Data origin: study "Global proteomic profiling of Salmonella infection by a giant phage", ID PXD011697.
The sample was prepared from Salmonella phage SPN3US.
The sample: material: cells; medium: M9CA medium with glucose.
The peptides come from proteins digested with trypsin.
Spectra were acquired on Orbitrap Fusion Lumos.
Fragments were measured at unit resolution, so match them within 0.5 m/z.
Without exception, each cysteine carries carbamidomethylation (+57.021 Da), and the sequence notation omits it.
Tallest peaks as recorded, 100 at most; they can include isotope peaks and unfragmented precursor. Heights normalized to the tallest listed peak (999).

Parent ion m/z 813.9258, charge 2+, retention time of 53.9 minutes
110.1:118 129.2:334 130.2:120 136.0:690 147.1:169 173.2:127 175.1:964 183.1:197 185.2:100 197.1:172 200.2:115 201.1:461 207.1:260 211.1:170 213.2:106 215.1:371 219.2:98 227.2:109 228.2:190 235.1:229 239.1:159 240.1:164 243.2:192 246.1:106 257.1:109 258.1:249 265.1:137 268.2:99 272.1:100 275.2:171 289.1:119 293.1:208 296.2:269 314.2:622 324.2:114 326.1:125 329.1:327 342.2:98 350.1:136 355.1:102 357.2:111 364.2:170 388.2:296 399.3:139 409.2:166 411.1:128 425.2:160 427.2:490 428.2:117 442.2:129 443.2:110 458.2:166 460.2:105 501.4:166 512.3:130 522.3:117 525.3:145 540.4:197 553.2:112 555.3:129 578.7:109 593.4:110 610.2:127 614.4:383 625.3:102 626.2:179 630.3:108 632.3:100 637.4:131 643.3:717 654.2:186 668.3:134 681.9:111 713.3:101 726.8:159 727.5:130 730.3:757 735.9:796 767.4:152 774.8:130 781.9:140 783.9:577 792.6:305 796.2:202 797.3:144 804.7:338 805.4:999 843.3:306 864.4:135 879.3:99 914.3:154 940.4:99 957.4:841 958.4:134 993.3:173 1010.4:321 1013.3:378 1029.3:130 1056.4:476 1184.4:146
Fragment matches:
175.1: y1
957.4: y9
730.3: y7
643.3: y6
314.2: b3
1056.4: y10
215.1: a2
804.7: prec-H2O^2
843.3: y8
388.2: y3
296.2: b3-H2O
243.2: b2
626.2: y6-NH3
425.2: b4-H2O
767.4: b7-NH3
1184.4: y11
958.4: y9 M+1
289.1: y2
553.2: b5-H2O
Best hit: EIAEQVNLSPSAVNR [99%]
Mods: none
Mass error: -0.2 ppm
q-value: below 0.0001
Order not shown by the fragments: E1-I2, P10-A12